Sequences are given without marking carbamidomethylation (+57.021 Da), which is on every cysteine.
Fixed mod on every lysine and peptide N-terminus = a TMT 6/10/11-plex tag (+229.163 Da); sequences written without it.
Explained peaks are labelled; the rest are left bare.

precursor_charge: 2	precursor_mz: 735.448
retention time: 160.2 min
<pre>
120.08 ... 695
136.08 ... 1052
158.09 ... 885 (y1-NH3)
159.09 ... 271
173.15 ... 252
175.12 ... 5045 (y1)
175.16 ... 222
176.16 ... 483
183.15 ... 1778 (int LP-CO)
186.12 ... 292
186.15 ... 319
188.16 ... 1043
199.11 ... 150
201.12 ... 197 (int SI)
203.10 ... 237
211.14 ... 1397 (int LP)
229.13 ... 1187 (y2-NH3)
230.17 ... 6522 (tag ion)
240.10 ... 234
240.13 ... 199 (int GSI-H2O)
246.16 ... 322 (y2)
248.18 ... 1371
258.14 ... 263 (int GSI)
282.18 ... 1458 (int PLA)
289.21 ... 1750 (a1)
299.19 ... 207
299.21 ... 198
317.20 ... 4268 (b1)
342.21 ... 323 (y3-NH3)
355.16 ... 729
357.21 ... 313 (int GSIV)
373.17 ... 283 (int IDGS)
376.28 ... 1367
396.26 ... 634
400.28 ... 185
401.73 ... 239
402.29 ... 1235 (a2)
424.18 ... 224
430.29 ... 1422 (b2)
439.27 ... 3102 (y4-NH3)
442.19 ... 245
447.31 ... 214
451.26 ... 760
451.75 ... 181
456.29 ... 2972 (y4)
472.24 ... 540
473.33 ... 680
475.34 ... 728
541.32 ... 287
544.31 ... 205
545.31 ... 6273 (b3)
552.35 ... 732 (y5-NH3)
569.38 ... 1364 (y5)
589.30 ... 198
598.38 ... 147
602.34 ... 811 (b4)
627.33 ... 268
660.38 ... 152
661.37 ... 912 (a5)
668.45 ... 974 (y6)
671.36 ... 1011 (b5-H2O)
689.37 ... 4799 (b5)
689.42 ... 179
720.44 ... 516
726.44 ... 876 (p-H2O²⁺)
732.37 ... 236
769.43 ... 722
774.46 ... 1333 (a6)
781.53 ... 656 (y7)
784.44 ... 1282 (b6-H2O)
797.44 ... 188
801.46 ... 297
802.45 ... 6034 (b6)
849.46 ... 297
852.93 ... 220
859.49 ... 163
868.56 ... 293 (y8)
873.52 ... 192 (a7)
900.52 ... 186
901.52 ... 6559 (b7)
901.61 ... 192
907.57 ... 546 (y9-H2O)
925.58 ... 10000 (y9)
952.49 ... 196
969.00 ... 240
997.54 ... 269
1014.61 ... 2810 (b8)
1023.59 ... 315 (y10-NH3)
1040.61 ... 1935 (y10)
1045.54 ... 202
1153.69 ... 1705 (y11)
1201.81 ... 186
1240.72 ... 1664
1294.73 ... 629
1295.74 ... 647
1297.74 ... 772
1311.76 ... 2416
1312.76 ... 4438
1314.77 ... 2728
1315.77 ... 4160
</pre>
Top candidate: SIDGSIVLPLAR
How sure: 99%
Runners-up: none in contention
Modified residues: only the fixed ones
Molecular formula: C63[13C]4H117N16[15N]O19
Precursor neutral mass: 1468.881 Da
Residues the ladder does not order: P9-L10

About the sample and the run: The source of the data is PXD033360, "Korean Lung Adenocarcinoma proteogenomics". The origin of the sample is Homo sapiens. The sample: material: lung tissue; clinical group: never-smoker lung adenocarcinoma without EGFR or ALK alteration; extract: tryptic peptides, high-pH reversed-phase fraction, global proteome; fraction: 11. Proteolytic enzyme: trypsin. Setup: Q Exactive, HCD.